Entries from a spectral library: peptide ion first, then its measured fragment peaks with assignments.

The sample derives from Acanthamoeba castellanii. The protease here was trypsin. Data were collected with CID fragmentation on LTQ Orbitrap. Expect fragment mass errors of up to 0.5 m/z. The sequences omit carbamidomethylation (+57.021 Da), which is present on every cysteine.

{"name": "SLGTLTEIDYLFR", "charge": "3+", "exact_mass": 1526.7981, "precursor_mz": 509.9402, "mz": [322.3, 664.2, 408.3, 435.3, 465.7, 299.7, 464.2, 213.2, 501.2, 464.9, 581.2, 479.1, 573.5, 491.9, 595.4, 547.9, 598.4, 482.3, 713.4, 622.6, 675.6, 684.6, 410.5, 714.4, 702.5, 585.9, 827.6, 459.3, 1057.5, 664.9, 279.0, 689.5, 289.3, 466.5, 817.2, 695.5, 932.9, 677.9, 324.3, 331.2, 357.5, 358.2, 696.6, 492.6, 913.6, 397.4, 373.1, 1425.7, 931.6, 473.1, 453.2, 383.3, 736.4, 839.7, 826.7, 481.3, 655.3, 615.3, 460.3, 816.3, 1093.5, 229.1, 169.0, 556.2], "i": [999, 922, 460, 455, 437, 383, 371, 365, 296, 286, 281, 268, 267, 234, 227, 222, 222, 221, 216, 213, 205, 185, 177, 176, 169, 164, 160, 143, 140, 135, 134, 132, 131, 130, 121, 121, 119, 110, 109, 109, 108, 103, 100, 100, 97, 94, 88, 83, 80, 79, 78, 73, 72, 71, 70, 70, 67, 65, 64, 64, 63, 58, 52, 51], "ann": ["y2", "y11^2", "b8^2", "y3", "b9^2", "y4^2", "", "", "", "", "", "", "b6", "", "", "", "y4", "", "y5", "", "", "", "", "", "b7", "", "", "", "", "", "", "", "", "", "", "y5-H2O", "", "", "", "a4", "y5^2", "", "", "", "", "", "", "", "", "", "", "", "", "", "y6", "", "y11-H2O^2", "", "", "", "b10", "", "", ""]}
Confidence: secure, 99%

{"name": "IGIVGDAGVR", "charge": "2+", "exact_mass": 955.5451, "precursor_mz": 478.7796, "mz": [427.3, 673.4, 574.4, 460.5, 461.3, 383.3, 428.3, 394.0, 470.3, 355.2, 284.2, 610.9, 469.2, 575.3, 402.2, 442.6, 339.3, 526.2, 449.1, 463.5, 433.0, 517.4, 384.8, 451.2, 843.6, 567.7, 418.5, 356.3, 426.3, 352.2, 239.2, 435.4, 403.2, 363.1, 333.2, 351.3, 462.4, 353.5, 497.1, 361.3, 440.3, 486.5, 683.4, 236.1, 341.1, 436.7, 600.3, 444.2, 171.1, 422.3, 472.2, 674.5, 555.5, 630.4, 441.6, 516.8, 624.6, 407.2, 396.1, 362.1, 364.1, 404.2, 434.0, 295.3], "i": [999, 759, 618, 601, 529, 277, 253, 247, 235, 229, 169, 165, 156, 153, 153, 150, 137, 121, 118, 116, 108, 107, 101, 97, 96, 81, 80, 79, 79, 77, 75, 74, 73, 71, 70, 68, 65, 65, 62, 61, 60, 60, 58, 57, 57, 56, 52, 50, 49, 49, 49, 49, 48, 47, 47, 47, 46, 45, 45, 45, 43, 42, 42, 41], "ann": ["", "y7", "y6", "", "", "b4", "", "y8^2", "", "a4", "b3", "", "", "y6+i", "y4", "", "", "", "", "", "", "y5", "", "", "y9", "", "", "", "", "", "", "", "", "", "", "", "", "", "", "", "b5", "", "b8", "", "", "", "", "", "b2", "", "", "y7+i", "b6", "", "", "", "", "", "", "", "", "", "", ""]}
Confidence: secure, 99%

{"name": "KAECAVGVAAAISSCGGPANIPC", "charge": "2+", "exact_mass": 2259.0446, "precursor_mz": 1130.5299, "mz": [993.3, 1986.0, 1985.1, 1028.6, 994.1, 957.6, 844.6, 886.6, 815.5, 984.7, 1099.7, 1113.1, 1986.9, 887.6, 827.5, 1228.7, 1871.9, 1170.6, 845.4, 1100.8, 1477.0, 958.6, 1141.7, 1030.6, 1374.8, 943.6, 659.4, 1446.0, 914.8, 1316.7, 1326.8, 1602.9, 830.5, 1015.5, 1261.0, 1232.4, 1475.8, 956.7, 1304.6, 468.3, 1173.6, 653.3, 945.5, 928.1, 1012.6, 811.6, 828.5, 1688.8, 1532.7, 900.2, 1757.8, 922.8, 531.4, 816.6, 728.5, 1603.8, 1934.0, 1229.8, 1758.9, 1281.6, 1873.1, 979.4, 880.0, 1315.6], "i": [999, 975, 763, 695, 598, 516, 481, 445, 442, 408, 326, 325, 300, 293, 293, 266, 265, 260, 258, 236, 212, 210, 208, 206, 196, 189, 188, 183, 183, 178, 176, 171, 167, 166, 162, 162, 160, 156, 155, 155, 151, 148, 148, 147, 145, 141, 138, 133, 129, 128, 127, 125, 123, 122, 122, 119, 117, 115, 115, 115, 113, 112, 111, 110], "ann": ["b21^2", "b21+i", "b21", "b11", "", "b10", "", "b9", "b8", "", "", "", "", "b9+i", "", "b13", "b20", "", "", "", "", "b10+i", "b12", "", "y14", "", "b6", "", "", "", "", "", "", "y10-NH3", "", "", "b15", "", "", "", "", "", "y9", "", "", "", "", "", "b16", "", "", "", "", "b8+i", "y7", "", "", "b13+i", "", "", "b20+i", "", "", "b14"]}
Confidence: secure, 99%

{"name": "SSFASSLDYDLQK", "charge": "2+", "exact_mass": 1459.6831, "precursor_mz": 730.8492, "mz": [713.1, 781.4, 1068.7, 644.0, 721.7, 894.6, 981.5, 678.5, 666.5, 677.7, 982.6, 695.2, 1139.6, 503.3, 635.1, 709.0, 1069.7, 696.4, 714.1, 703.8, 687.0, 795.1, 604.5, 782.5, 658.6, 716.8, 679.1, 663.5, 651.0, 704.4, 652.5, 662.4, 304.1, 393.3, 1314.9, 722.5, 715.8, 630.9, 1032.7, 891.5, 700.3, 777.3, 388.3, 710.6, 979.9, 547.8, 940.2, 701.4, 685.0, 626.2, 549.2, 874.4, 718.3, 417.3, 680.4, 575.3, 908.2, 649.5, 991.1, 504.4, 697.6, 711.4, 895.6, 531.3], "i": [999, 982, 749, 702, 534, 476, 476, 413, 402, 342, 330, 327, 312, 287, 275, 257, 255, 248, 244, 244, 234, 234, 228, 202, 201, 196, 194, 193, 192, 186, 175, 170, 169, 167, 155, 151, 148, 142, 128, 127, 123, 122, 121, 119, 117, 115, 113, 113, 111, 109, 108, 106, 106, 106, 105, 104, 104, 103, 102, 102, 100, 99, 97, 91], "ann": ["", "y6", "y9", "y11^2", "p-H2O^2", "y7", "y8", "", "y5", "", "y8+i", "", "y10", "y4", "", "", "y9+i", "", "", "", "", "", "", "y6+i", "", "", "", "", "", "", "", "b7-H2O", "b3-H2O", "b4", "", "", "", "", "", "", "", "b8-H2O", "y3", "", "", "", "", "", "", "", "b6-H2O", "", "", "", "b7", "", "", "", "", "y4+i", "", "", "y7+i", ""]}
Confidence: secure, 99%

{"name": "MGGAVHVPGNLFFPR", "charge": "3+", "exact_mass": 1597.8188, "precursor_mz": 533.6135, "mz": [734.6, 517.3, 518.6, 566.3, 512.6, 735.5, 706.0, 519.4, 474.5, 419.3, 567.3, 591.0, 503.5, 706.7, 727.0, 652.3, 452.7, 498.3, 506.0, 577.3, 582.4, 523.9, 1034.6, 420.2, 588.4, 507.8, 726.1, 655.8, 697.7, 508.9, 569.6, 947.6, 484.2, 504.5, 471.3, 501.3, 351.1, 679.4, 920.7, 642.4, 513.5, 326.5, 506.6, 669.0, 587.4, 648.8, 521.5, 553.5, 922.3, 948.7, 680.4, 807.5, 806.4, 303.9, 460.9, 189.1, 479.5, 164.2, 403.0, 656.6, 246.2, 449.6, 356.1, 618.4], "i": [999, 501, 433, 342, 291, 280, 251, 248, 244, 198, 147, 122, 115, 108, 106, 101, 98, 97, 96, 89, 87, 86, 83, 81, 72, 70, 70, 67, 66, 65, 63, 60, 58, 56, 53, 52, 48, 48, 48, 48, 44, 44, 44, 42, 42, 38, 38, 38, 38, 37, 36, 36, 35, 34, 33, 32, 32, 32, 32, 31, 31, 30, 29, 29], "ann": ["y14^2", "b11^2", "", "y4", "", "", "y13^2", "", "y8^2", "y3", "y4+i", "b12^2", "", "", "", "b7", "", "", "", "", "", "y9^2", "", "", "", "", "", "", "", "", "", "y8", "", "", "", "", "", "y5", "", "", "", "", "", "", "", "", "", "", "", "y8+i", "", "", "b9", "", "b10^2", "b2", "", "", "", "", "b3", "", "", ""]}
Confidence: secure, 99%

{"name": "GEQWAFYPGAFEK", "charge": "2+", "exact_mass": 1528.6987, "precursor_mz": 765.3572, "mz": [648.4, 958.6, 811.6, 1029.7, 882.6, 572.4, 719.4, 959.6, 753.8, 1215.8, 663.6, 672.6, 812.5, 755.8, 1039.4, 1030.7, 649.6, 747.6, 501.3, 720.4, 883.6, 756.7, 693.9, 721.7, 1216.8, 727.5, 865.4, 750.7, 748.7, 711.8, 650.8, 573.4, 1081.2, 1383.6, 1254.6, 516.3, 1089.4, 906.3, 688.8, 734.6, 665.7, 633.6, 602.6, 784.5, 697.2, 472.5, 731.7, 1036.9, 725.9, 854.5, 544.5, 704.8, 1048.5, 414.3, 315.2, 724.0, 546.2, 898.2, 1097.7, 679.4, 700.6, 653.7, 680.4, 1301.7], "i": [999, 907, 906, 657, 588, 462, 424, 327, 311, 249, 249, 239, 235, 220, 186, 179, 177, 169, 166, 162, 154, 152, 145, 141, 137, 135, 134, 133, 129, 118, 110, 109, 100, 97, 96, 94, 85, 85, 84, 83, 81, 81, 78, 75, 74, 71, 70, 70, 68, 67, 67, 66, 66, 63, 63, 62, 60, 59, 58, 56, 56, 56, 56, 55], "ann": ["y6", "y8", "y7", "y9", "b7", "b5", "b6", "y8+i", "", "y10", "y11-H2O^2", "y11^2", "y7+i", "", "", "y9+i", "y6+i", "", "b4", "b6+i", "b7+i", "", "", "", "y10+i", "", "b7-NH3", "", "", "", "", "b5+i", "", "b12", "b11", "", "", "", "", "", "", "", "", "", "", "", "", "", "", "a7", "a5", "", "", "", "b3", "", "", "", "", "", "", "", "", ""]}
Confidence: secure, 99%